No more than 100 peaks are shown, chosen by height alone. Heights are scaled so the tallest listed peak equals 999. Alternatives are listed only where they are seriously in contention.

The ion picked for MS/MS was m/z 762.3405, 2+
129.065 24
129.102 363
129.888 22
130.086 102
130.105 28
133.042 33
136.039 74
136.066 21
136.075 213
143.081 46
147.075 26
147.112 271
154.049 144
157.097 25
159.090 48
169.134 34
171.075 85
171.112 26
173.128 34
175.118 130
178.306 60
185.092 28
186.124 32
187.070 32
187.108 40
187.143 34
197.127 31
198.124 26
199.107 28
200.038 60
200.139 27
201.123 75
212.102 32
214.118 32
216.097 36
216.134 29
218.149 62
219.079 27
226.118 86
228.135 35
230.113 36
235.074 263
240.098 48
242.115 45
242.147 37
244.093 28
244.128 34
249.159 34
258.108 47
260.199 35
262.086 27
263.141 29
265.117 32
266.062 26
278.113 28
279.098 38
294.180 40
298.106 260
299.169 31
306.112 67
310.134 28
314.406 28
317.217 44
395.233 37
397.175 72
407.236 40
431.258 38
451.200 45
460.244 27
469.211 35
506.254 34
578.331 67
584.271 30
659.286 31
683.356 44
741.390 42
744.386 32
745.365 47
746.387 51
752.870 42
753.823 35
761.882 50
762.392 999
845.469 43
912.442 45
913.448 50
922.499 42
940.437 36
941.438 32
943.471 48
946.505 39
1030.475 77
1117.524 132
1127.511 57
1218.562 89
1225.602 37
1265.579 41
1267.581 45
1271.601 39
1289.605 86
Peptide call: SM[+15.9949]ATSSSN[+0.9840]YFNVAK
Conf.: 0.95
Not ruled out: -
Modified residues: oxidation on M2 and deamidation on N8
Chemical formula: C64H98N16O25S
Calculated mass: 1522.6610 Da
Share of listed intensity explained: 35%
Bonds covered: 10 of 13
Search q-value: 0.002
Matched peaks:
- y1+ +K, 147.112
- y2+ +A, 218.149
- y3+ +V, 317.217
- y4+ +N, 431.258
- y5+ +F, 578.331
- y6+ +Y, 741.390
- y9+ +SSN[+0.9840], 1030.475
- y10+ +S, 1117.524
- y11+ +T, 1218.562
- y12+ +A, 1289.605
- b2+ +SM[+15.9949], 235.074
- b3+ +A, 306.112
- y1-H2O+, 129.102
- y1-NH3+, 130.086
- y2-H2O+, 200.139
- y2-NH3+, 201.123
- y12-H2O+, 1271.601
- b2-CH4SO+, 171.075
- b3-CH4SO+, 242.115
- a3+, 278.113
- p-NH3++, 753.823
- immonium Y, 136.075
- y1-H2O+ isotope, 130.105

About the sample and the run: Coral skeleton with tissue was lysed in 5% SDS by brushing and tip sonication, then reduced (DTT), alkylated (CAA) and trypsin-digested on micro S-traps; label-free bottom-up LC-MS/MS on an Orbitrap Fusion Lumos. Conditions of this sample: organism: Meandrina meandrites; material: coral nubbin (tissue with skeleton). Proteins were digested with trypsin. Data were collected on Orbitrap Fusion Lumos.